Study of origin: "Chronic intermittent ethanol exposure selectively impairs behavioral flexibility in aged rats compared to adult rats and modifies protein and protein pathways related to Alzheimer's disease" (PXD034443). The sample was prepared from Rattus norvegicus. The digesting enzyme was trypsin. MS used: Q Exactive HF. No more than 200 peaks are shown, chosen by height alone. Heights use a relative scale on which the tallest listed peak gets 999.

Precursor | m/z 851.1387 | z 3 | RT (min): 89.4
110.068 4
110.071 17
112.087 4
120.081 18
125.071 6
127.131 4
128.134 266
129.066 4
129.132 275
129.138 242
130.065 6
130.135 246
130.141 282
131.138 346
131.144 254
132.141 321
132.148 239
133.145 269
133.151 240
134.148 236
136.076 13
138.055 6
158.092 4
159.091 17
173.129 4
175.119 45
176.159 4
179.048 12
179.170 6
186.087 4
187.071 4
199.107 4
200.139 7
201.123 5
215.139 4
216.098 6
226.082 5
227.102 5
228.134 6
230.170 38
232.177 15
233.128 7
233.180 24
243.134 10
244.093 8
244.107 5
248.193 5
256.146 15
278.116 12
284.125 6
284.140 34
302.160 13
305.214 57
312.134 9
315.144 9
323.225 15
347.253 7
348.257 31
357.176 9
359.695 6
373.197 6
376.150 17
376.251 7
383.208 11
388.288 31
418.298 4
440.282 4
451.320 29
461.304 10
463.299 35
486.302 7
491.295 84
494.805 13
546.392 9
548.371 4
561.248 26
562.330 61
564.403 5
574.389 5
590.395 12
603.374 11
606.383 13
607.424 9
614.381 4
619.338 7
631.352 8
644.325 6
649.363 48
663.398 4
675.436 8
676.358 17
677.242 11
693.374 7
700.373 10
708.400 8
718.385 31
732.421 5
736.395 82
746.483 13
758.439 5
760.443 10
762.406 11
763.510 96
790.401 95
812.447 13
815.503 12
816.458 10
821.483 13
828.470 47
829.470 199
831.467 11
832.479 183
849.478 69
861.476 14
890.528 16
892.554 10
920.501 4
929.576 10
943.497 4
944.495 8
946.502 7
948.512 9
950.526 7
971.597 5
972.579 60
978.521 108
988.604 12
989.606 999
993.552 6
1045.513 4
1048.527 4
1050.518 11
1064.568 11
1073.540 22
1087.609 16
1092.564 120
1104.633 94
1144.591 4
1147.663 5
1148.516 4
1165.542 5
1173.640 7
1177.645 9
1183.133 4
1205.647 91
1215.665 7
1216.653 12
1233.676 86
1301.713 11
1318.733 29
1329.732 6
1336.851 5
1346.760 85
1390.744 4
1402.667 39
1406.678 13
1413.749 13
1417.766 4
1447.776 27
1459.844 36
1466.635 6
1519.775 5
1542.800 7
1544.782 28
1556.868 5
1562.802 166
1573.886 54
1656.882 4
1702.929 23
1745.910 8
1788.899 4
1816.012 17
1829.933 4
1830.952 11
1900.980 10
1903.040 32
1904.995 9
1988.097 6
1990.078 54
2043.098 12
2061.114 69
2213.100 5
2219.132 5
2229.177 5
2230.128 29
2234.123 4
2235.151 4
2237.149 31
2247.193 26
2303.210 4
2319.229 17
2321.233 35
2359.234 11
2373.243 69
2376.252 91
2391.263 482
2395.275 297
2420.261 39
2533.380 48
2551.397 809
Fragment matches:
* 175.12 = y1
* 607.42 = y2
* 763.51 = y4
* 892.55 = y5
* 989.61 = y6
* 1104.63 = y7
* 1233.68 = y8
* 1346.76 = y9
* 1459.84 = y10
* 1573.89 = y11
* 1702.93 = y12
* 1816.01 = y13
* 1903.04 = y14
* 1990.08 = y15
* 2061.11 = y16
* 491.30 = b1
* 562.33 = b2
* 649.36 = b3
* 736.40 = b4
* 849.48 = b5
* 978.52 = b6
* 1092.56 = b7
* 1205.65 = b8
* 1318.73 = b9
* 1447.78 = b10
* 1562.80 = b11
* 1788.90 = b13
* 158.09 = y1-NH3
* 590.40 = y2-NH3
* 746.48 = y4-NH3
* 971.60 = y6-H2O
* 972.58 = y6-NH3
* 486.30 = y6-H2O++
* 1087.61 = y7-NH3
* 1215.67 = y8-H2O
* 1216.65 = y8-NH3
* 1329.73 = y9-NH3
* 1556.87 = y11-NH3
* 2043.10 = y16-H2O
* 631.35 = b3-H2O
* 718.39 = b4-H2O
* 831.47 = b5-H2O
* 1301.71 = b9-NH3
* 1544.78 = b11-H2O
* 463.30 = a1
* 708.40 = a4
* 821.48 = a5
* 950.53 = a6
* 1064.57 = a7
* 2551.40 = precursor
* 173.13 = SL-CO internal
* 187.07 = EG internal
* 199.11 = PE-CO internal
* 200.14 = NL-CO internal
* 201.12 = SL internal
* 215.14 = LE-CO internal
* 216.10 = EN-CO internal
* 226.08 = EN-H2O internal
* 227.10 = PE internal
* 228.13 = NL internal
* 243.13 = LE internal
* 244.09 = EN internal
* 284.13 = PEG internal
* 357.18 = LEN internal
* 112.09 = R-NH3 immonium
* 159.09 = W immonium
* 305.21 = intact tag
* 127.13 = reporter
* 128.13 = reporter
* 129.13 = reporter
* 129.14 = reporter
* 130.14 = reporter
* 130.14 = reporter
* 131.14 = reporter
* 131.14 = reporter
* 132.14 = reporter
* 132.15 = reporter
* 133.15 = reporter
* 133.15 = reporter
* 134.15 = reporter
Proposed peptides:
- [TMTpro]-WASSLENLLEDPEGVK[TMTpro]R	0.99
Mods: a TMTpro tag on the N-terminus and a TMTpro tag on K16
Calculated mass: 2550.3939 Da
Share of listed intensity explained: 72%
Backbone bonds with an ion: 15 of 16
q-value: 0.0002
Protein: Regulator of G-protein signaling 10 (Rgs10, P49806)
Position in protein: 38-54
Observed mass: 2550.394 Da
Residues whose order the peaks leave open: G14-V15